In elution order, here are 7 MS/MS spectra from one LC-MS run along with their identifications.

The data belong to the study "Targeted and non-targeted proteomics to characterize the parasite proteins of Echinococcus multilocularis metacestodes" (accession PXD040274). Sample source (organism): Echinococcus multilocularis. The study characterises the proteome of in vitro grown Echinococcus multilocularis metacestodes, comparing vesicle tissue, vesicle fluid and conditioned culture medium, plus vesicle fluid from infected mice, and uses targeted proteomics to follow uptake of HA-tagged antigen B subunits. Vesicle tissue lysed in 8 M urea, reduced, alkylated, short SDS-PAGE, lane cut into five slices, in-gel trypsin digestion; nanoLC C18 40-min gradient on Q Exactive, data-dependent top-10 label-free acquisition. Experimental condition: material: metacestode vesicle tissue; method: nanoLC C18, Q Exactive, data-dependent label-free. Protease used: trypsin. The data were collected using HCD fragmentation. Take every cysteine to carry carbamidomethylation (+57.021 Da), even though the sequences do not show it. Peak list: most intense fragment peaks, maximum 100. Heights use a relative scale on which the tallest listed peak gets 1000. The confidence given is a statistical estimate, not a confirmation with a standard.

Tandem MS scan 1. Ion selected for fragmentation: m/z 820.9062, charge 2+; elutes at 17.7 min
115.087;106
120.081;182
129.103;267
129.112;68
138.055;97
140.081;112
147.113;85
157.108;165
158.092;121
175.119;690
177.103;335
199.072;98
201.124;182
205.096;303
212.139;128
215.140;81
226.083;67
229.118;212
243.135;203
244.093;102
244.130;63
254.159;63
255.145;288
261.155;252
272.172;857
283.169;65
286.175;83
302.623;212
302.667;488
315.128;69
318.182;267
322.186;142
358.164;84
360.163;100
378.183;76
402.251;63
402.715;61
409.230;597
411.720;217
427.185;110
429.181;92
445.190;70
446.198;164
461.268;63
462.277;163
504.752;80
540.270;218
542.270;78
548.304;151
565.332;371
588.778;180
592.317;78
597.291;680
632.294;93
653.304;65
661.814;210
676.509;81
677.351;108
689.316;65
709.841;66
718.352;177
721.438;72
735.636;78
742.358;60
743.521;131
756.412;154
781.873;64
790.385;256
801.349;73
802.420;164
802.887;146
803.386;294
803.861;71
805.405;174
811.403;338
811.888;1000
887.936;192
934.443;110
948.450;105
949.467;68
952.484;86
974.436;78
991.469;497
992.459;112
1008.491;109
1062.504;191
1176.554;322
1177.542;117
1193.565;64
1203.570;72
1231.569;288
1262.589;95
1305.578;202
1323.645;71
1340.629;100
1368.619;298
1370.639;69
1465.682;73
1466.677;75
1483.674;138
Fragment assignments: 175.119 [y1+], 272.172 [y2+], 409.230 [y3+], 565.332 [y4+], 1008.491 [y8+], 504.752 [y8++], 540.270 [y9++], 1193.565 [y10+], 597.291 [y10++], 661.814 [y11++], 718.352 [y12++], 205.096 [b2+], 318.182 [b3+], 632.294 [b6+], 689.316 [b7+], 1231.569 [b11+], 1368.619 [b12+], 1465.682 [b13+], 157.108 [y1-H2O+], 158.092 [y1-NH3+], 254.159 [y2-H2O+], 255.145 [y2-NH3+], 548.304 [y4-NH3+], 677.351 [y5-NH3+], 805.405 [y6-NH3+], 934.443 [y7-NH3+], 991.469 [y8-NH3+], 1062.504 [y9-NH3+], 1176.554 [y10-NH3+], 588.778 [y10-NH3++], 1305.578 [y11-NH3+], 653.304 [y11-NH3++], 709.841 [y12-NH3++], 801.349 [b8-NH3+], 177.103 [a2+], 1203.570 [a11+], 1340.629 [a12+], 811.403 [precursor-H2O++], 811.888 [precursor-NH3++], 215.140 [internal IE-CO], 226.083 [internal EN-H2O], 243.135 [internal IE], 244.093 [internal EN], 315.128 [internal ENA], 120.081 [imm(F)], 129.112 [imm(R)], 1466.677 [b13+ isotope]
Candidates, best first:
1) GFIENAGEQERHPR picked at isotope +1	0.99
PTMs: none
Stretches of unproven order: G1-F2, E8-E10

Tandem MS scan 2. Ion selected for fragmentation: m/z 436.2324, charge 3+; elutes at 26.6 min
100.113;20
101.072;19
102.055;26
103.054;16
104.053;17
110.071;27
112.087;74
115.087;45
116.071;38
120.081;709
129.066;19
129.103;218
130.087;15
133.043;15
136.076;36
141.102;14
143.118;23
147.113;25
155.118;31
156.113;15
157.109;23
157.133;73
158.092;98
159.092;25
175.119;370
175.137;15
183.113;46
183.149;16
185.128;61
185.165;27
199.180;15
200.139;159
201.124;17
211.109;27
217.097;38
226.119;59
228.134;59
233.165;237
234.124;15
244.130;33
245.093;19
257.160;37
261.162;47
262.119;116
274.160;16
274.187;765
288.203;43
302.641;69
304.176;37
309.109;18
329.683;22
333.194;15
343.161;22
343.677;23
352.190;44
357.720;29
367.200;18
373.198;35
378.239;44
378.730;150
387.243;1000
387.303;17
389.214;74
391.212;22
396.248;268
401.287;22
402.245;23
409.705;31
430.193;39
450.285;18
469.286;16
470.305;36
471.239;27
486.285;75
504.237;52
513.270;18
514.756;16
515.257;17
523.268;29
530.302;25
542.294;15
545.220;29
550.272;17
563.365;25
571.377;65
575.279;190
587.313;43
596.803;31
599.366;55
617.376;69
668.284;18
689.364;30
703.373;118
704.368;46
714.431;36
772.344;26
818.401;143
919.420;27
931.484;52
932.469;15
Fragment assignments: 175.119 [y1+], 274.187 [y2+], 389.214 [y3+], 504.237 [y4+], 575.279 [y5+], 703.373 [y6+], 352.190 [y6++], 818.401 [y7+], 409.705 [y7++], 931.484 [y8+], 523.268 [y9++], 596.803 [y10++], 261.162 [b2+], 157.109 [y1-H2O+], 158.092 [y1-NH3+], 257.160 [y2-NH3+], 343.677 [y6-NH3++], 514.756 [y9-NH3++], 233.165 [a2+], 200.139 [internal KA], 228.134 [internal NL], 234.124 [internal FN-CO], 244.130 [internal DK], 262.119 [internal FN], 343.161 [internal NLD], 430.193 [internal DKAD], 112.087 [imm(R-NH3)], 120.081 [imm(F)], 515.257 [y9-NH3++ isotope]
Candidates, best first:
1) LFNLDKADDVR picked at isotope +1	0.99
PTMs: none
Stretches of unproven order: none

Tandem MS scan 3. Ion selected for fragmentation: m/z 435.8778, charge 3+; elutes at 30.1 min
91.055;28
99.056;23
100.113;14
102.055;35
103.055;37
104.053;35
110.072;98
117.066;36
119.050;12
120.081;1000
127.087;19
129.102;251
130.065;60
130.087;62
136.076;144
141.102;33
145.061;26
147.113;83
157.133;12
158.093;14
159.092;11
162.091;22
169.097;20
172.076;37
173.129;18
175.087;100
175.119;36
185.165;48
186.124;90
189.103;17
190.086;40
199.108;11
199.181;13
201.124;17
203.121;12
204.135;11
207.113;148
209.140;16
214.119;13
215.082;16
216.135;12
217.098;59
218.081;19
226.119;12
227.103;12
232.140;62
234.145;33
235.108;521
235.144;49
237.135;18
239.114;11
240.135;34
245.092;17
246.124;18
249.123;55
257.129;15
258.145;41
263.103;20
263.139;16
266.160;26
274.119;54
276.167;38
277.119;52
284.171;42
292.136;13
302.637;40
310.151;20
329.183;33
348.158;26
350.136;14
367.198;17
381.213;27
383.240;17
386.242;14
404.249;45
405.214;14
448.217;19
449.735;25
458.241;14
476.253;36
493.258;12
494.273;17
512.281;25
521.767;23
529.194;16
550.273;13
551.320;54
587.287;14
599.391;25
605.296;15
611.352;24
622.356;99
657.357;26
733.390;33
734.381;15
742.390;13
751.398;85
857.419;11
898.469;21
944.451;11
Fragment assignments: 147.113 [y1+], 404.249 [y3+], 551.320 [y4+], 276.167 [y4++], 622.356 [y5+], 751.398 [y6+], 898.469 [y7+], 449.735 [y7++], 493.258 [y8++], 521.767 [y9++], 263.103 [b2+], 129.102 [y1-H2O+], 130.087 [y1-NH3+], 258.145 [y2-H2O+], 386.242 [y3-H2O+], 733.390 [y6-H2O+], 734.381 [y6-NH3+], 367.198 [y6-H2O++], 245.092 [b2-H2O+], 235.108 [a2+], 117.066 [internal GS-CO], 145.061 [internal GS], 249.123 [internal FE-CO], 277.119 [internal FE], 348.158 [internal FEA], 405.214 [internal FKE], 476.253 [internal EAFK], 102.055 [imm(E)], 120.081 [imm(F)]
Candidates, best first:
1) DFGSFEAFKEK picked at isotope +1	0.99
PTMs: none
Stretches of unproven order: D1-F2, K9-E10

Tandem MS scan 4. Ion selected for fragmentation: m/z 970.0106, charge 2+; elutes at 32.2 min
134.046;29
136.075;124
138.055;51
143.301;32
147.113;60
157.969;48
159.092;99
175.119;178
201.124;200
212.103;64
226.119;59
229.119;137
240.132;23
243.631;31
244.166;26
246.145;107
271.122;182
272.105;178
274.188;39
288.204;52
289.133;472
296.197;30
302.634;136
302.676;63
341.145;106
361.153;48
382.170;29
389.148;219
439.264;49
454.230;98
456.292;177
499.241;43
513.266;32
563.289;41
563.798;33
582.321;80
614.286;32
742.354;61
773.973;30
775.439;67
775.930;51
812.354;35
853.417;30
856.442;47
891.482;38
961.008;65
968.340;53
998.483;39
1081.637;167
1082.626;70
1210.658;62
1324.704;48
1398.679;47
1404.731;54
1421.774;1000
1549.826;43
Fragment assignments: 175.119 [y1+], 288.204 [y2+], 456.292 [y4+], 1081.637 [y10+], 1324.704 [y12+], 1421.774 [y13+], 775.439 [y14++], 229.119 [b2+], 389.148 [b3+], 439.264 [y4-NH3+], 1404.731 [y13-NH3+], 499.241 [b4-H2O+], 201.124 [a2+], 361.153 [a3+], 961.008 [precursor-NH3++], 212.103 [internal PN], 289.133 [internal CK], 341.145 [internal PNE], 454.230 [internal PNEI], 513.266 [internal PSNTL]
Candidates, best first:
1) DLCKPNEIPSNTLPALR picked at isotope +1	0.99
PTMs: only the fixed ones
Stretches of unproven order: D1-L2, N6-E7, I8-L13, P14-A15

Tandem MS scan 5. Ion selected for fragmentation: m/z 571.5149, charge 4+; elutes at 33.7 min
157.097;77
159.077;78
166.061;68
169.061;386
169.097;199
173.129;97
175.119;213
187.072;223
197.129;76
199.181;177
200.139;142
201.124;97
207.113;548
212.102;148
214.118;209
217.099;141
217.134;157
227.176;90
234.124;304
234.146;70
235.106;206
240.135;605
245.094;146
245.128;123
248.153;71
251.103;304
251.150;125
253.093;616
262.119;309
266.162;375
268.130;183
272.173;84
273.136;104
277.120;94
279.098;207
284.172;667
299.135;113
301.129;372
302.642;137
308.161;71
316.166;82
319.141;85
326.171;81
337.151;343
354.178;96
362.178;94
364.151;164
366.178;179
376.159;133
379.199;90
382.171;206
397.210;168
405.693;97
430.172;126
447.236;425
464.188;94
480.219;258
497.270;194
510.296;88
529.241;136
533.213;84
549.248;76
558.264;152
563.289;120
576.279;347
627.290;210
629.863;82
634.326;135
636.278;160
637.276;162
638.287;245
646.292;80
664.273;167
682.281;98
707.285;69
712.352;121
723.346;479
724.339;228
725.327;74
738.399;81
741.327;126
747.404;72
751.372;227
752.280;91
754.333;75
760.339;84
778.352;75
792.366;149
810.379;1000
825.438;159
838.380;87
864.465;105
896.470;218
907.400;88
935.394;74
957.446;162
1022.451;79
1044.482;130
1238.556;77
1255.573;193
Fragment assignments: 284.172 [y2+], 447.236 [y3+], 576.279 [y4+], 723.346 [y5+], 362.178 [y5++], 810.379 [y6+], 405.693 [y6++], 957.446 [y7+], 1044.482 [y8+], 1255.573 [y10+], 754.333 [y12++], 187.072 [b2+], 266.162 [y2-H2O+], 558.264 [y4-H2O+], 792.366 [y6-H2O+], 1238.556 [y10-NH3+], 169.061 [b2-H2O+], 268.130 [b3-H2O+], 382.171 [b4-H2O+], 529.241 [b5-H2O+], 159.077 [a2+], 299.135 [internal PNS], 364.151 [internal SFE], 366.178 [internal IHD], 376.159 [internal NFN], 430.172 [internal EYH], 464.188 [internal HDPN], 480.219 [internal NIHD]
Candidates, best first:
1) EGVNFNIHDPNSFSFEYHK picked at isotope +2	0.99
PTMs: none
Stretches of unproven order: E1-G2, V3-I7, H8-D9, P10-N11, H18-K19

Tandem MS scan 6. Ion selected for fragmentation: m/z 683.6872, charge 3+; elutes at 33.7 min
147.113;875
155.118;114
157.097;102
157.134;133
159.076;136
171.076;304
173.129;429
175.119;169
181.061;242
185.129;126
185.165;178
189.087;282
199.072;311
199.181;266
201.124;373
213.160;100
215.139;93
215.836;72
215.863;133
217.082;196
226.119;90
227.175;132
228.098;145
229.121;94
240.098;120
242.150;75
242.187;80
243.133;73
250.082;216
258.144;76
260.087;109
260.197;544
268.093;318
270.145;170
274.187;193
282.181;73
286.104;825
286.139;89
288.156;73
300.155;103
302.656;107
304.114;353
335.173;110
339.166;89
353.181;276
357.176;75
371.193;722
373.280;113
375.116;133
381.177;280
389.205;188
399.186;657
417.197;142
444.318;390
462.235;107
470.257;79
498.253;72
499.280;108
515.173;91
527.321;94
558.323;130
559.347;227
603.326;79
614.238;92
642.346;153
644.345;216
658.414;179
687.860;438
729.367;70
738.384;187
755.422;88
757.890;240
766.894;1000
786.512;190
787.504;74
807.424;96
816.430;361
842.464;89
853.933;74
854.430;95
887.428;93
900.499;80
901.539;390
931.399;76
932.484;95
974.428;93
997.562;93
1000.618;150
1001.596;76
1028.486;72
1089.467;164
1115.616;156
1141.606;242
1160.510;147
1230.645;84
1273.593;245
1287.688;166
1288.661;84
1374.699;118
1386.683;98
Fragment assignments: 147.113 [y1+], 260.197 [y2+], 373.280 [y3+], 444.318 [y4+], 559.347 [y5+], 658.414 [y6+], 786.512 [y7+], 901.539 [y8+], 1000.618 [y9+], 558.323 [y10++], 1230.645 [y11+], 1287.688 [y12+], 644.345 [y12++], 1374.699 [y13+], 687.860 [y13++], 738.384 [y14++], 766.894 [y15++], 816.430 [y16++], 217.082 [b2+], 304.114 [b3+], 417.197 [b4+], 242.187 [y2-H2O+], 757.890 [y15-H2O++], 807.424 [y16-H2O++], 199.072 [b2-H2O+], 286.104 [b3-H2O+], 399.186 [b4-H2O+], 498.253 [b5-H2O+], 189.087 [a2+], 389.205 [a4+], 157.097 [internal VG], 157.134 [internal AL-CO], 159.076 [internal GT], 173.129 [internal SL-CO], 185.129 [internal AL], 185.165 [internal LV-CO], 199.181 [internal LI-CO], 201.124 [internal SL], 213.160 [internal LV], 227.175 [internal LI], 258.144 [internal VGT], 260.087 [internal SGD], 270.145 [internal SSL-H2O], 286.139 [internal VDA], 288.156 [internal SSL], 300.155 [internal DAL], 375.116 [internal SGDD]
Candidates, best first:
1) ESSLVGTSGDDVDKVDALIK picked at isotope +1	0.99
PTMs: none
Stretches of unproven order: E1-S2

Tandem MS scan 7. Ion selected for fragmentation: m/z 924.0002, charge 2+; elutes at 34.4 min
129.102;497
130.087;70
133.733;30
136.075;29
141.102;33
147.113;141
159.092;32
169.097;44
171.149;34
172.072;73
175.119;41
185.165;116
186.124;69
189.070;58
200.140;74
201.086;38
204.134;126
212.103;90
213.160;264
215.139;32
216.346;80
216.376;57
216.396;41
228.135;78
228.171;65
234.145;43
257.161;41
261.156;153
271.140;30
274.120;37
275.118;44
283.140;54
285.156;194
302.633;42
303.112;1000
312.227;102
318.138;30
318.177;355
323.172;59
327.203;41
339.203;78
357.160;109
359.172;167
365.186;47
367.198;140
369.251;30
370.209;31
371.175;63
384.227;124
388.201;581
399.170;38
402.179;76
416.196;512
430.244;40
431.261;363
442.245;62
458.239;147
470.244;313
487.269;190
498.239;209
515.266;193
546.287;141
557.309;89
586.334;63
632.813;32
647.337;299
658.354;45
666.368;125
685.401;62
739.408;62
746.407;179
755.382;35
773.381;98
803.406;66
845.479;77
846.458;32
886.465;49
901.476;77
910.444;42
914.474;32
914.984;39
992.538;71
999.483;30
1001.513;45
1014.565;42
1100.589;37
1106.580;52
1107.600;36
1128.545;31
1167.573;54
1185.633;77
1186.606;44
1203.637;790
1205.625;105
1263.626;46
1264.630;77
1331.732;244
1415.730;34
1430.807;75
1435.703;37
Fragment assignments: 147.113 [y1+], 204.134 [y2+], 261.156 [y3+], 318.177 [y4+], 431.261 [y5+], 546.287 [y6+], 647.337 [y7+], 746.407 [y8+], 845.479 [y9+], 992.538 [y10+], 1106.580 [y11+], 1203.637 [y12+], 1331.732 [y13+], 666.368 [y13++], 1430.807 [y14+], 189.070 [b2+], 303.112 [b3+], 416.196 [b4+], 515.266 [b5+], 1001.513 [b9+], 1100.589 [b10+], 1415.730 [b13+], 129.102 [y1-H2O+], 130.087 [y1-NH3+], 186.124 [y2-H2O+], 1185.633 [y12-H2O+], 1186.606 [y12-NH3+], 399.170 [b4-NH3+], 498.239 [b5-NH3+], 275.118 [a3+], 388.201 [a4+], 487.269 [a5+], 914.984 [precursor-NH3++], 172.072 [internal GN], 185.165 [internal LV-CO], 200.140 [internal NL-CO], 212.103 [internal PN], 213.160 [internal LV], 228.135 [internal NL], 228.171 [internal VK], 285.156 [internal GNL], 327.203 [internal NLV], 359.172 [internal PNF], 384.227 [internal GNLV], 458.239 [internal PNFV], 557.309 [internal PNFVV], 658.354 [internal PNFVVT]
Candidates, best first:
1) MGNLVKPNFVVTDLGGGK picked at isotope +1	0.99
PTMs: none
Stretches of unproven order: M1-G2